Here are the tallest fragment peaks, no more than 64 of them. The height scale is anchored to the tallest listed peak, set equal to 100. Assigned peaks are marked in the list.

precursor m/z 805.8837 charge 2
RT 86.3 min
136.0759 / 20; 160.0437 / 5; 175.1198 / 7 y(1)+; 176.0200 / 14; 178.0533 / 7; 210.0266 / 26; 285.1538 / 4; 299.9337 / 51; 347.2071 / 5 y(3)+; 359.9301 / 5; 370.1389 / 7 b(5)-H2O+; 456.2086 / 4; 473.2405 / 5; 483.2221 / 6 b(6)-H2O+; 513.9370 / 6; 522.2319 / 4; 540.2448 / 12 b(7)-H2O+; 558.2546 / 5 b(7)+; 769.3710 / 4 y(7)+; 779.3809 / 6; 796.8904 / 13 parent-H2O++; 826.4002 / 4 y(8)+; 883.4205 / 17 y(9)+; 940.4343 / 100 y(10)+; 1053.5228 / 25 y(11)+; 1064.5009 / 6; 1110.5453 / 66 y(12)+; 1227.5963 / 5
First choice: SEGGGLGIGGGSGFMTAR
Certainty: 90%
Modified residues: none; Calculated mass: 1609.7519 Da; Intensity explained: 62%; Precursor neutral mass: 1609.753 Da

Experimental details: Digestion protease: trypsin. Instrument of acquisition: Q Exactive.